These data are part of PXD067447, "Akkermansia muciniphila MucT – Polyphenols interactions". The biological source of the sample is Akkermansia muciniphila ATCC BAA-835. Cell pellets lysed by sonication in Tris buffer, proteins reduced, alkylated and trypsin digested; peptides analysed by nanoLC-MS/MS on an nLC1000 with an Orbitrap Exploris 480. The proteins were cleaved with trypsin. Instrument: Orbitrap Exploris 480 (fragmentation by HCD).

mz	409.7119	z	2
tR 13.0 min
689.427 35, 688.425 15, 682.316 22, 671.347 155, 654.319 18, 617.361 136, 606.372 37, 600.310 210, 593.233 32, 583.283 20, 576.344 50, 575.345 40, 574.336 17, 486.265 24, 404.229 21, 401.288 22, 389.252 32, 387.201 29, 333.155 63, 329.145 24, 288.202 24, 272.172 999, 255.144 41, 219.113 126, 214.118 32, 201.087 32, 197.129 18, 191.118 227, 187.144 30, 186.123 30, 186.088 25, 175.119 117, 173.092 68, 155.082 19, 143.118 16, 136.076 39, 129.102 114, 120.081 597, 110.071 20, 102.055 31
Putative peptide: FANVDPR
Chance of being right: 0.99
Intensity explained: 76%; Cleavages seen: 6 of 6; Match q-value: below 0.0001; Source protein: Abhydrolase family protein (Amuc_1391, B2UKU2); Position in protein: 397-403; Taxon: Akkermansia muciniphila; Precursor neutral mass: 817.409 Da; Residues the ladder does not order: none
Fragment assignments: y1 175.119; y2 272.172; y3 387.201; y4 486.265; y5 600.310; y6 671.347; b2 219.113; b3 333.155; y2-NH3 255.144; y5-NH3 583.283; y6-NH3 654.319; a2 191.118; internal-AN 186.088; internal-NV-CO 186.123; internal-NV 214.118; internal-NVD 329.145; immonium F 120.081